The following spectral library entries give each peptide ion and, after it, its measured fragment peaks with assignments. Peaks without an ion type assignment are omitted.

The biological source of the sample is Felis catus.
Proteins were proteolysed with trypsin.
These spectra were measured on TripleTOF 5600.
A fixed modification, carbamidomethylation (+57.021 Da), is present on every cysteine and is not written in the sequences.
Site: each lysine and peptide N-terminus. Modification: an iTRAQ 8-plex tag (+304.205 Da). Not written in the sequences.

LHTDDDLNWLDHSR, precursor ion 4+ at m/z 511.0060
[159.093,999] [W immonium] / [110.073,910] [H immonium] / [418.294,761] [b1] / [399.214,668] [y3] /
[305.211,455] [cleaved tag] / [1001.485,385] [b6] / [627.321,296] [y5] / [514.236,283] [y4] /
[175.120,278] [y1] / [253.095,235] [int. DH] / [983.478,198] [b6-18] / [262.152,176] [y2] /
[225.100,119] [int. HS] / [555.361,104] [b2] / [886.457,97] [b5] / [217.082,89] [int. TD] /
[382.181,88] [y3-17]
Assignment confidence: confident, 99%

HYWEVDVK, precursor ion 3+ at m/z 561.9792
[442.269,999] [b1] / [159.094,536] [W immonium] / [136.076,461] [Y immonium] / [451.311,434] [y1] /
[605.334,367] [b2] / [110.073,312] [H immonium] / [305.211,222] [cleaved tag] / [577.334,212] [a2] /
[414.271,178] [a1] / [550.381,131] [y2] / [665.411,118] [y3] / [460.732,117] [b4^2] /
[764.485,99] [y4]
Assignment confidence: confident, 99%

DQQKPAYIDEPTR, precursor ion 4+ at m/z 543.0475
[420.240,999] [b1] / [1061.531,478] [y9] / [502.267,478] [y4] / [617.298,435] [y5] /
[373.226,412] [y3] / [305.212,376] [cleaved tag] / [169.097,374] [int. PA] / [1108.651,326] [b4] /
[893.430,323] [y7] / [141.102,319] [int. PA-28] / [136.077,293] [Y immonium] / [175.119,177] [y1] /
[484.249,148] [y4-18] / [356.194,137] [y3-17] / [332.159,94] [int. PAY] / [730.362,93] [y6]
Assignment confidence: confident, 99%